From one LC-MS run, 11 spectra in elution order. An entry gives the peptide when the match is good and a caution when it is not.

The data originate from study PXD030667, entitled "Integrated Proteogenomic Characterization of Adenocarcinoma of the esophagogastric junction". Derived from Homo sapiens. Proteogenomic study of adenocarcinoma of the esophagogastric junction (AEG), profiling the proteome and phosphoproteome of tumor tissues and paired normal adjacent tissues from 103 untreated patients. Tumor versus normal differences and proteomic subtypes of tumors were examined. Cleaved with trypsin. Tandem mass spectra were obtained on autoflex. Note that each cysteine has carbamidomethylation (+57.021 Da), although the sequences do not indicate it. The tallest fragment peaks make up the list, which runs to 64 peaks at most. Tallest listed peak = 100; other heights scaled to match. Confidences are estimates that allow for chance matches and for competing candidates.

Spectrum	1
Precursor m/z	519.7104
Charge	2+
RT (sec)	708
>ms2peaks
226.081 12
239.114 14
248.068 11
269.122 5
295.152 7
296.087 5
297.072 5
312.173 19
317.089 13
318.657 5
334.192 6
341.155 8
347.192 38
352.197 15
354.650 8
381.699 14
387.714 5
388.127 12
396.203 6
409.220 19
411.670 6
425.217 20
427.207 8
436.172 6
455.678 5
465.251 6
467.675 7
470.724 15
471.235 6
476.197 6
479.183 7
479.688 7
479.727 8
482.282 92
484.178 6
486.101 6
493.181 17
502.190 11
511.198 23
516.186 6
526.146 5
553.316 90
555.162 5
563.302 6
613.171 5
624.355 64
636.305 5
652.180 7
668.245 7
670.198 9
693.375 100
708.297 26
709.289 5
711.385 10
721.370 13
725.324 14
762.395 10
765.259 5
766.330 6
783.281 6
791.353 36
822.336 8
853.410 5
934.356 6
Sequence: SCS(ph)AAGLHR
Estimated confidence: very high, 99%
Modifications: phosphorylation on S3; Formula: C37H64N15O16PS; Theoretical neutral mass: 1037.4114 Da; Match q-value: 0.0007
Labelled peaks:
| m/z | ion |
|---|---|
| 248.068 | b2 |
| 295.152 | y2-NH3 |
| 312.173 | y2 |
| 317.089 | b3-H3PO4 |
| 347.192 | y7-H3PO4++ |
| 388.127 | b4-H3PO4 |
| 427.207 | y8-H3PO4++ |
| 465.251 | y4-NH3 |
| 467.675 | y8-NH3++ |
| 470.724 | prec-H3PO4++ |
| 476.197 | y8++ |
| 482.282 | y4 |
| 486.101 | b4 |
| 511.198 | prec-NH3++ |
| 516.186 | b6-H3PO4 |
| 553.316 | y5 |
| 624.355 | y6 |
| 693.375 | y7-H3PO4 |
| 766.330 | b8-H3PO4 |
| 791.353 | y7 |
| 853.410 | y8-H3PO4 |
| 934.356 | y8-NH3 |

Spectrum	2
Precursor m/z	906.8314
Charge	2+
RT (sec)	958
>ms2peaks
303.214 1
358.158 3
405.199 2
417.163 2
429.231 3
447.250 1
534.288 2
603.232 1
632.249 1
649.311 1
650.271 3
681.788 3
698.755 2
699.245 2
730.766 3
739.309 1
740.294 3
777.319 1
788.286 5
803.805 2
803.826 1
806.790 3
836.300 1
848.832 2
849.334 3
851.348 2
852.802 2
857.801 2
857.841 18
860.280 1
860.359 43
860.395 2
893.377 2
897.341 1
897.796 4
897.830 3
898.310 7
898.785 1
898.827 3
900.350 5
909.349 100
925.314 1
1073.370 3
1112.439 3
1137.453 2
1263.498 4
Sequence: AESEWHS(ph)ENEEEEK
Estimated confidence: moderate, 75%
Labelled peaks:
| m/z | ion |
|---|---|
| 405.199 | y3 |
| 417.163 | b4 |
| 603.232 | b5 |
| 698.755 | y10++ |
| 740.294 | b6 |
| 777.319 | y6 |
| 806.790 | y12++ |
| 857.841 | prec-H3PO4++ |
| 897.830 | prec-H2O++ |
| 898.310 | prec-NH3++ |
| 1073.370 | y8 |
| 1112.439 | y9-H3PO4 |

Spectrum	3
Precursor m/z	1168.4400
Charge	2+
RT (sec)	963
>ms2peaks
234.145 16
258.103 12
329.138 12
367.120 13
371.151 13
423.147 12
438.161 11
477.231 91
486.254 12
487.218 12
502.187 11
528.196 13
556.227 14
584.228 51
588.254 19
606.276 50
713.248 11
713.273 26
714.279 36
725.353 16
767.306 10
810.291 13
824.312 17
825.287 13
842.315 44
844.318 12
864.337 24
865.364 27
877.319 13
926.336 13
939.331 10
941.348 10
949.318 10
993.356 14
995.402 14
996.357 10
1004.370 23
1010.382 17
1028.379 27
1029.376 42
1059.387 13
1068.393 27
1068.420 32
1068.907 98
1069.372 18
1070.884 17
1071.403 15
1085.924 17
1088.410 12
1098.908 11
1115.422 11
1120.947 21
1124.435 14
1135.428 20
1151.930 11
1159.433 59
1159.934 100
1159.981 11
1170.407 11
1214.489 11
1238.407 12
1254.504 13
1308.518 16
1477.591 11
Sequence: AEQGS(-h2o)EEEGEGEEEEEEGGESK
Estimated confidence: very low, 35%
Labelled peaks:
| m/z | ion |
|---|---|
| 234.145 | y2 |
| 438.161 | b5-NH3 |
| 477.231 | y5 |
| 584.228 | b6 |
| 588.254 | y6-H2O |
| 606.276 | y6 |
| 713.273 | b7 |
| 824.312 | b8-H2O |
| 825.287 | b8-NH3 |
| 842.315 | b8 |
| 941.348 | y17++ |
| 1004.370 | y19++ |
| 1010.382 | b10-H2O |
| 1028.379 | b10 |
| 1059.387 | y20-H2O++ |
| 1068.393 | y20++ |
| 1159.433 | prec-H2O++ |
| 1159.934 | prec-NH3++ |
| 1308.518 | y12 |

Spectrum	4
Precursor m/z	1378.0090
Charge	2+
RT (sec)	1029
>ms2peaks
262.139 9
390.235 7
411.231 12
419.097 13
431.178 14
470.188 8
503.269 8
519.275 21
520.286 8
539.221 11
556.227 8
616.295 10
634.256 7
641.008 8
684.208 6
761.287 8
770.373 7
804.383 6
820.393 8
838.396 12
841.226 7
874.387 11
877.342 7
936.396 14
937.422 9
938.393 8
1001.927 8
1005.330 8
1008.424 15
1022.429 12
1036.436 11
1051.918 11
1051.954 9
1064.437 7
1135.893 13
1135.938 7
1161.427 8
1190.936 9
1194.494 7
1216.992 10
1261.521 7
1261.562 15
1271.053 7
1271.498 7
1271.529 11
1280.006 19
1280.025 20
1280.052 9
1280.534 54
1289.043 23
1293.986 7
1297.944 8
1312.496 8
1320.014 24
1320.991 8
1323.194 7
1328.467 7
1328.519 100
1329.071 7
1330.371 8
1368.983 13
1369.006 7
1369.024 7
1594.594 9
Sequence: NGSLDS(ph)PGKQDT(ph)EEDEEEDEKDK as its M+1 isotope
Estimated confidence: high, 85%
Modifications: phosphorylation on S6 and phosphorylation on T12; Formula: C102H162N28O57P2; Theoretical neutral mass: 2753.0114 Da
Labelled peaks:
| m/z | ion |
|---|---|
| 262.139 | y2 |
| 390.235 | y3 |
| 411.231 | internal PGKQ |
| 470.188 | b5-NH3 |
| 519.275 | y4 |
| 556.227 | b6-H3PO4 |
| 616.295 | y5-H2O |
| 838.396 | b9-H3PO4 |
| 874.387 | y7-H2O |
| 1001.927 | y17-H3PO4++ |
| 1036.436 | a10 |
| 1064.437 | b10 |
| 1271.498 | y22-H3PO4++ |
| 1328.519 | prec-H3PO4++ |
| 1369.006 | prec-NH3++ |

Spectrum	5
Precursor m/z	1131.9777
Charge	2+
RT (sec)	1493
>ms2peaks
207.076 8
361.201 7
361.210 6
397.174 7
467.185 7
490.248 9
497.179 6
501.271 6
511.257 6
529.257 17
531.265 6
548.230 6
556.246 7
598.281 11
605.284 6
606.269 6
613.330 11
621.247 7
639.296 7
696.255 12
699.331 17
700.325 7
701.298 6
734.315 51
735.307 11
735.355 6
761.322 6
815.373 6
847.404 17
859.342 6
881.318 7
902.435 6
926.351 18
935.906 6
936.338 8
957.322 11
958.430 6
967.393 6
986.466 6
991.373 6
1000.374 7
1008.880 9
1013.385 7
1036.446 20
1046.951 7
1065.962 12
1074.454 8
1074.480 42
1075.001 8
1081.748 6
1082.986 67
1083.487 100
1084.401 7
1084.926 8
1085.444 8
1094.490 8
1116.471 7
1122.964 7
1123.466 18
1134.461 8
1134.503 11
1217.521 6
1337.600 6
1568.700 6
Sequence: DGVKES(ph)TESSNTTIEDEDVK
Estimated confidence: very high, 98%
Modifications: phosphorylation on S6; Formula: C87H144N23O45P; Theoretical neutral mass: 2261.9424 Da; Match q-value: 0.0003
Labelled peaks:
| m/z | ion |
|---|---|
| 361.210 | y3 |
| 490.248 | y4 |
| 511.257 | b5-H2O |
| 529.257 | b5 |
| 598.281 | b6-H3PO4 |
| 605.284 | y5 |
| 696.255 | b6 |
| 699.331 | b7-H3PO4 |
| 734.315 | y6 |
| 847.404 | y7 |
| 859.342 | y15-NH3++ |
| 926.351 | b8 |
| 1000.374 | b18-H2O++ |
| 1013.385 | b9 |
| 1065.962 | y19-NH3++ |
| 1074.454 | y19++ |
| 1082.986 | prec-H3PO4++ |
| 1083.487 | prec-H3PO4++ 13C |
| 1116.471 | b11-H3PO4 |
| 1122.964 | prec-H2O++ |
| 1123.466 | prec-NH3++ |
| 1217.521 | b12-H3PO4 |
| 1337.600 | y12 |

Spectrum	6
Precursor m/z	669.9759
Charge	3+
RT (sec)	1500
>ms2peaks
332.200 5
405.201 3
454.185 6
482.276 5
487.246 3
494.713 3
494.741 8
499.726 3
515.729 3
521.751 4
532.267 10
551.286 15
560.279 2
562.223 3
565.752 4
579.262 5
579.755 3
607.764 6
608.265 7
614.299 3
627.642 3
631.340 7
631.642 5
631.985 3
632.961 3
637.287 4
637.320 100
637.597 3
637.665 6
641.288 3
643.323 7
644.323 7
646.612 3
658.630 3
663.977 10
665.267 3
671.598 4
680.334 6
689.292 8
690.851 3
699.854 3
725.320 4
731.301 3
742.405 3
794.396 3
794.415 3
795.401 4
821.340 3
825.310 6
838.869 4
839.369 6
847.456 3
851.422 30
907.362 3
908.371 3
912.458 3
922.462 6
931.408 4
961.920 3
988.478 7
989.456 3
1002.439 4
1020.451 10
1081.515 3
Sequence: PIRDS(ph)SGNLHGYVAEGGAK
Estimated confidence: high, 85%
Could also be: PIRDSS(ph)GNLHGYVAEGGAK [very low, 15%]
The doubt is over which residue is modified.
Modifications: phosphorylation on S5; Formula: C82H131N26O31P; Theoretical neutral mass: 2006.9211 Da; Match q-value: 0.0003
Labelled peaks, taking the likeliest candidate:
| m/z | ion |
|---|---|
| 405.201 | b8-H3PO4++ |
| 454.185 | b8++ |
| 482.276 | b4 |
| 494.741 | y10++ |
| 532.267 | y6 |
| 551.286 | y11++ |
| 579.262 | b10++ |
| 607.764 | b11++ |
| 608.265 | b11++ 13C |
| 614.299 | y7-NH3 |
| 631.340 | y7 |
| 637.320 | prec-H3PO4+++ |
| 663.977 | prec-H2O+++ |
| 680.334 | y14++ |
| 689.292 | b12++ |
| 794.396 | y8 |
| 821.340 | y16++ |
| 838.869 | b15++ |
| 839.369 | b15++ 13C |
| 851.422 | y9 |
| 907.362 | b8 |
| 922.462 | b9-H3PO4 |
| 931.408 | b18++ |
| 988.478 | y10 |
| 1002.439 | b9-H2O |
| 1020.451 | b9 |

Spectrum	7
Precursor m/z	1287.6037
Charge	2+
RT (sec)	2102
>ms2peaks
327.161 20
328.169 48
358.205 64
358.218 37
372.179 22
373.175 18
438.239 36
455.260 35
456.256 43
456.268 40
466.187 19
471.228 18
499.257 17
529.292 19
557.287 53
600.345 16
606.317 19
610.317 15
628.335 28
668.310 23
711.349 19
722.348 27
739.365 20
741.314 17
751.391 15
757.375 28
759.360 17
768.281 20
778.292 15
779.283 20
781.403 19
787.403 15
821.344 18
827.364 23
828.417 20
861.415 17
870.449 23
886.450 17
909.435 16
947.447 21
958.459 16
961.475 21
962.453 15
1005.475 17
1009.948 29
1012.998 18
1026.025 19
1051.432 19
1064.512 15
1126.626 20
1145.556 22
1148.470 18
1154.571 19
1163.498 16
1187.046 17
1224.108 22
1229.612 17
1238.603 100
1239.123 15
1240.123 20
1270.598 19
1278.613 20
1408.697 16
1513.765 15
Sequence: GKEELAEAEIIKDSPDS(ph)PEPPNK as its M+1 isotope
Estimated confidence: low, 40%
Labelled peaks:
| m/z | ion |
|---|---|
| 358.205 | y3 |
| 438.239 | y4-NH3 |
| 455.260 | y4 |
| 557.287 | b5 |
| 610.317 | b6-H2O |
| 628.335 | b6 |
| 739.365 | b7-H2O |
| 757.375 | b7 |
| 828.417 | b8 |
| 962.453 | y9-H3PO4 |
| 1145.556 | y21-H3PO4++ |
| 1278.613 | prec-NH3++ |
| 1513.765 | b14 |

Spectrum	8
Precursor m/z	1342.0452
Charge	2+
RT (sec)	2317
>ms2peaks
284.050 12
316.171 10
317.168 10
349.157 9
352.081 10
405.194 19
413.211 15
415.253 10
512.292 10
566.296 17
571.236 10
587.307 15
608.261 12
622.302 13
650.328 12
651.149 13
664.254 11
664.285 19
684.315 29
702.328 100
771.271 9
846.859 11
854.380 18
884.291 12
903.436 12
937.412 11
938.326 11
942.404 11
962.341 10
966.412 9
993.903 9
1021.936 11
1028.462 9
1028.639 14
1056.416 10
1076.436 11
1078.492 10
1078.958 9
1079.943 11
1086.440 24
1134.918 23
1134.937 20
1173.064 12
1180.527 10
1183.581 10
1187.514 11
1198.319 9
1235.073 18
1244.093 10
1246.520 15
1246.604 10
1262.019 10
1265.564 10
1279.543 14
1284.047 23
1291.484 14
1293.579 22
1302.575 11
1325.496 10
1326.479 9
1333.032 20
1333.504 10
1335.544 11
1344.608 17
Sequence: no reliable match

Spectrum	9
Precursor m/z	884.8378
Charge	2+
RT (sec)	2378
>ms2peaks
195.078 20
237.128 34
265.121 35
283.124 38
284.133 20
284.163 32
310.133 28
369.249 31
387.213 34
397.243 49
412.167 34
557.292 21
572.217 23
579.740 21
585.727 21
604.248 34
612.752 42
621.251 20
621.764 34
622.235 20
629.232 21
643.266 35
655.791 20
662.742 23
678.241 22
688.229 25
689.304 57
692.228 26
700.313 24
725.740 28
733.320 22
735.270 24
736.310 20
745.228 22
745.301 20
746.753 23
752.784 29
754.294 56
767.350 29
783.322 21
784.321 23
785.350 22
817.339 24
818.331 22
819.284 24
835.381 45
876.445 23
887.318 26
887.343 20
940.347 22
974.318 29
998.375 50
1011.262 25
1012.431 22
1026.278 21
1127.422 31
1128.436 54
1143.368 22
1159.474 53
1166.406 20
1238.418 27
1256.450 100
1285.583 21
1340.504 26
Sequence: LTS(ph)IGSDEDEETETY
Estimated confidence: low, 60%
Could also be: LTSIGS(ph)DEDEETETY [very low, 25%]; LT(ph)SIGSDEDEETETY [very low, 10%]
The doubt is over which residue is modified.
Labelled peaks, taking the likeliest candidate:
| m/z | ion |
|---|---|
| 265.121 | y2-H2O |
| 283.124 | y2 |
| 284.163 | b3-H3PO4 |
| 397.243 | b4-H3PO4 |
| 412.167 | y3 |
| 621.251 | b6-H2O |
| 754.294 | b7 |
| 785.350 | b8-H3PO4 |
| 998.375 | b9 |
| 1127.422 | b10 |
| 1238.418 | b11-H2O |
| 1256.450 | b11 |

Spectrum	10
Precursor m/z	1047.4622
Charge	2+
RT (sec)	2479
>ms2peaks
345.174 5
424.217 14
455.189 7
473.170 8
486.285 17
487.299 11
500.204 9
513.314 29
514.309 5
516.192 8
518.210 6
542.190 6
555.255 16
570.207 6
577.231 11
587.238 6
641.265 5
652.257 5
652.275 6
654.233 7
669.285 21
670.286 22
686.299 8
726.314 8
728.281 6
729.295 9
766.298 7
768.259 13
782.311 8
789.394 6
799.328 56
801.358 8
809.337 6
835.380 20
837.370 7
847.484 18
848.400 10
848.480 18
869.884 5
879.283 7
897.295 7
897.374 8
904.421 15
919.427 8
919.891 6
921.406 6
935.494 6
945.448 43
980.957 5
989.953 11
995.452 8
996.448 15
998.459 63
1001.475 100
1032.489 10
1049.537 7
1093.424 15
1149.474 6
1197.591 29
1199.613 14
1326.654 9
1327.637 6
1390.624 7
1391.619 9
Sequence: NSTGGTSVGWDSPPAS(ph)PLQR
Estimated confidence: high, 90%
Modifications: phosphorylation on S16; Formula: C85H133N26O34P; Theoretical neutral mass: 2092.9215 Da; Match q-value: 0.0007
Labelled peaks:
| m/z | ion |
|---|---|
| 500.204 | b6-H2O |
| 513.314 | y4 |
| 587.238 | b7-H2O |
| 686.299 | b8-H2O |
| 847.484 | y8-H3PO4 |
| 848.400 | y7 |
| 848.480 | y8-H3PO4 13C |
| 945.448 | y8 |
| 1032.489 | y9 |
| 1049.537 | y10-H3PO4 |
| 1149.474 | b12 |
| 1390.624 | y12 |
| 1391.619 | y12 13C |

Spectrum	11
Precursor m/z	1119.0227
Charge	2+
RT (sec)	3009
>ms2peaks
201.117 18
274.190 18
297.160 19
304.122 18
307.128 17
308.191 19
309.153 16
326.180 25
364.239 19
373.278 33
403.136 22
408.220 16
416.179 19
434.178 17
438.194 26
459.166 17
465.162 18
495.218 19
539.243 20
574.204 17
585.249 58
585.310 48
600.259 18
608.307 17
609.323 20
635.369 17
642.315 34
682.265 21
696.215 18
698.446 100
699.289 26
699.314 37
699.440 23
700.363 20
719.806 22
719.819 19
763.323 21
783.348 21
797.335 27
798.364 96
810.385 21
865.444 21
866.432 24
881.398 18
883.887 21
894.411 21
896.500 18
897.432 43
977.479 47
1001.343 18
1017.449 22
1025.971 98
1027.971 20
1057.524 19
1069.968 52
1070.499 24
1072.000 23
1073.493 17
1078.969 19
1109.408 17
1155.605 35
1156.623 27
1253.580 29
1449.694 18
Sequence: SVPTGAEENVVCES(ph)PVEIIK
Estimated confidence: moderate, 70%
Labelled peaks:
| m/z | ion |
|---|---|
| 373.278 | y3 |
| 585.249 | internal PTGAEE |
| 642.315 | b7 |
| 698.446 | y6 |
| 798.364 | y13++ |
| 865.444 | y7 |
| 896.500 | y8-H3PO4 |
| 1017.449 | y18-NH3++ |
| 1025.971 | y18++ |
| 1155.605 | y10-H3PO4 |
| 1253.580 | y10 |
| 1449.694 | y12-NH3 |